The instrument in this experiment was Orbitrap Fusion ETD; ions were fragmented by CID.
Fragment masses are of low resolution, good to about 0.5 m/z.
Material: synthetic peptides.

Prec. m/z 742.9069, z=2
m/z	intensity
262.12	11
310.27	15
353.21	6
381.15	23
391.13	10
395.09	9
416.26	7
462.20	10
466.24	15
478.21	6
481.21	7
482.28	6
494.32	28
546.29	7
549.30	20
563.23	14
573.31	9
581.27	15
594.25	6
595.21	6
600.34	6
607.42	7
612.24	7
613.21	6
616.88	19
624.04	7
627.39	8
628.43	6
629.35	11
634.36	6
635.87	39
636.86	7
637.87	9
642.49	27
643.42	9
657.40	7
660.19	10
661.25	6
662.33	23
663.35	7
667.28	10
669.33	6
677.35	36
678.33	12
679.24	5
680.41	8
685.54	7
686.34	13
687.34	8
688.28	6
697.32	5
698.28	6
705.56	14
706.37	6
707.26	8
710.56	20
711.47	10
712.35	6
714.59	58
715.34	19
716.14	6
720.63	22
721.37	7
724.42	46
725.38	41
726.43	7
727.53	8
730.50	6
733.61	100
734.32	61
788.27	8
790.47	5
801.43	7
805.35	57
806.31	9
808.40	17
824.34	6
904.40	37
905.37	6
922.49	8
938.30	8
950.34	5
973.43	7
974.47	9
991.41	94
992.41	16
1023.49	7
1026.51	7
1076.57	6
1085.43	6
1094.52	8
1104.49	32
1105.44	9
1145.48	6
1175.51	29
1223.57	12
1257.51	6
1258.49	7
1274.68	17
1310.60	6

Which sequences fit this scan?
PLVALSVQNTAESR
Match confidence: secure, 99%
Other candidates: none

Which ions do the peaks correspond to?
y2 262.12
b3 310.27
a4 353.21
b4 381.15
y3 391.13
y4 462.20
a5 466.24
b5 494.32
y5-17 546.29
y5 563.23
b6 581.27
y12^2+ 637.87
y6-17 660.19
b7-18 662.33
b7-18 isotope 663.35
y6 677.35
y6 isotope 678.33
b7 680.41
precursor-18^2+ 733.61
y7-17 788.27
b8-18 790.47
y7 805.35
y7 isotope 806.31
b8 808.40
y8 904.40
b9 922.49
y9-18 973.43
y9-17 974.47
y9 991.41
y9 isotope 992.41
b10 1023.49
b11-18 1076.57
b11 1094.52
y10 1104.49
y10 isotope 1105.44
y11 1175.51
b12 1223.57
y12-17 1257.51
y12 1274.68
b13 1310.60

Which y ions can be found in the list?
y2, y3, y4, y5, y6, y7, y8, y9, y10, y11 and y12.